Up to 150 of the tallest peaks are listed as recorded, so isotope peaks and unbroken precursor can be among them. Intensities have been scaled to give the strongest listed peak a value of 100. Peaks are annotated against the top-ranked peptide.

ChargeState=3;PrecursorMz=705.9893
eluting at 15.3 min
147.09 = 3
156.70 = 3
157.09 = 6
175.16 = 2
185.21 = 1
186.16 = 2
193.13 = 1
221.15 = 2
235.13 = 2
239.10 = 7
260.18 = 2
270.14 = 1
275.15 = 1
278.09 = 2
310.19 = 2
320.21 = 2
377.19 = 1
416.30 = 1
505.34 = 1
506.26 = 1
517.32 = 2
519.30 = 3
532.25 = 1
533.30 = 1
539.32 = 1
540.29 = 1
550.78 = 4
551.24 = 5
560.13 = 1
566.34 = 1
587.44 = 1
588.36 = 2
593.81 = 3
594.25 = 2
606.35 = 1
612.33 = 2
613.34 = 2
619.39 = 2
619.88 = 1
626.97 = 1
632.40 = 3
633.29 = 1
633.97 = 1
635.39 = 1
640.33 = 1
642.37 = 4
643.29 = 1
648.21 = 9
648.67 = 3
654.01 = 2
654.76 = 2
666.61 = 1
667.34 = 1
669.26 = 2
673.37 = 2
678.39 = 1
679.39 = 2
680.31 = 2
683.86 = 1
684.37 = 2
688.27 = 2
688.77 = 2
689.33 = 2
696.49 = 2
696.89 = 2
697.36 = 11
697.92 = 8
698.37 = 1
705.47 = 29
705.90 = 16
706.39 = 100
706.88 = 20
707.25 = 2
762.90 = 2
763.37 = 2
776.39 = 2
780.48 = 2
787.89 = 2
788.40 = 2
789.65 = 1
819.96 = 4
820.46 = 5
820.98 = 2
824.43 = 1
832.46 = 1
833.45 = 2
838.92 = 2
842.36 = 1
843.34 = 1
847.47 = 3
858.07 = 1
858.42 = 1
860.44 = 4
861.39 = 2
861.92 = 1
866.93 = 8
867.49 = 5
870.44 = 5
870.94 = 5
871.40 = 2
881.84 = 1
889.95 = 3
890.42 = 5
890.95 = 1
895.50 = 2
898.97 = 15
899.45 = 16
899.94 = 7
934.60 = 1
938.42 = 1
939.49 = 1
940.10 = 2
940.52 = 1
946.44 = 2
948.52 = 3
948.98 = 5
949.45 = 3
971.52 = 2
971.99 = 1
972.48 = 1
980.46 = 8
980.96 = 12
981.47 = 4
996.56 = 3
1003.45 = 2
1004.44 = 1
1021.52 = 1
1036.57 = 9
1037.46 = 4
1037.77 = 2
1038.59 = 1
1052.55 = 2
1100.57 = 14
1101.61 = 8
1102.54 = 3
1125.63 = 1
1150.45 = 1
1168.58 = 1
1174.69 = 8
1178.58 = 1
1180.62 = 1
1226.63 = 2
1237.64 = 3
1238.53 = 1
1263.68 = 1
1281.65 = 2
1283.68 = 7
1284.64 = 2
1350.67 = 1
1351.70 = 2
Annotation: 147.09 y(1), 157.09 b(2), 260.18 y(2)-H2O, 278.09 y(2), 320.21 b(3), 377.19 b(4), 550.78 y(10) 2+, 613.34 y(5), 619.39 y(11) 2+, 635.39 b(13) 2+, 654.76 y(12) 2+, 762.90 y(14) 2+, 776.39 y(6), 819.96 y(15) 2+, 847.47 y(7), 867.49 b(17)-H2O 2+, 870.44 y(16) 2+, 898.97 y(17) 2+, 946.44 y(8), 980.46 y(18) 2+, 1003.45 y(9), 1004.44 y(9) iso1, 1100.57 y(10), 1101.61 y(10) iso1, 1237.64 y(11), 1238.53 y(11) iso1
Putative peptide: GVYGTNDTAHPGVAYTM[Oxidation]SMK
Confidence in the match: fairly confident, 95%
Lower-ranked matches: none found
Mods: oxidation on M17
Formula: C90H138N24O31S2
Calculated monoisotopic mass: 2114.9401 Da
Mass error: +2.8 ppm
Matched intensity: 18%
Bonds covered: 15 of 19
From protein: Sulfate adenylyltransferase (sat, A9A541)
Order not fixed by the main ion series: G1-V2, D7-T8, T16-S18

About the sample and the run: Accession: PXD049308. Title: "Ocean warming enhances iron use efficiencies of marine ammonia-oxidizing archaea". Source organism: Nitrosopumilus maritimus SCM1. Recorded for this sample: strain: SCM1; material: whole cells; medium: trace metal clean medium with 1 mM ammonia. Peptides were generated by digestion with trypsin. These spectra were measured on Orbitrap Fusion. Low-resolution MS/MS; allow 0.5 m/z on fragment masses.